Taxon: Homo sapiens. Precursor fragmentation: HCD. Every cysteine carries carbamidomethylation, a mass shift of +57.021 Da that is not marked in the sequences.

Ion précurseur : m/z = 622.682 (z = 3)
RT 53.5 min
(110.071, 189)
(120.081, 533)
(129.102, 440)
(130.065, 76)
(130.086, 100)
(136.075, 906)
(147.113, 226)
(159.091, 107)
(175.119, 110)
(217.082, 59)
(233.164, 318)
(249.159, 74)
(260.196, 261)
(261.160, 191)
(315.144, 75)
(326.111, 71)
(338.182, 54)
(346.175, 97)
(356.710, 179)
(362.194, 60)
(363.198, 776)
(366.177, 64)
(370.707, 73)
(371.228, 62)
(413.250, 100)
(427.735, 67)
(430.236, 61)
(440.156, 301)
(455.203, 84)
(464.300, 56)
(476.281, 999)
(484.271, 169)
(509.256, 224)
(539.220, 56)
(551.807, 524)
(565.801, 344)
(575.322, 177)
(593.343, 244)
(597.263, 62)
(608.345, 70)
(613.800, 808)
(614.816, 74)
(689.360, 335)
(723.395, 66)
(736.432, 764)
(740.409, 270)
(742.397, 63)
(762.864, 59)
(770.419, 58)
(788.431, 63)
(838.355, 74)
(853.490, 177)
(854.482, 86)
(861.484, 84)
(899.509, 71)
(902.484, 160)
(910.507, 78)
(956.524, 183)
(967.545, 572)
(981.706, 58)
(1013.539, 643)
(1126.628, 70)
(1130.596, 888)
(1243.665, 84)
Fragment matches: {"imm H": 110.071, "imm F": 120.081, "imm Y": 136.075, "y1": 175.119, "internal FI-CO": 233.164, "internal FI": 261.160, "y3-NH3": 346.175, "b6-NH3 2+": 362.194, "y3": 363.198, "internal VHE": 366.177, "b6 2+": 370.707, "b4": 464.300, "y4": 476.281, "b9 2+": 484.271, "b10 2+": 565.801, "b5-H2O": 575.322, "b5": 593.343, "y6": 736.432, "b6": 740.409, "b7": 853.490, "y7": 899.509, "b8": 910.507, "y8": 956.524, "b9": 967.545, "y9": 1013.539, "y10": 1126.628, "b10": 1130.596, "b11": 1243.665}
Possible peptides:
1) KVVHEFIGGYIFLSTR [99%]
PTMs: none
Molecular formula: C89H136N22O22
Protein's organism: Homo sapiens
Residues whose order the peaks leave open: K1-H4, S14-T15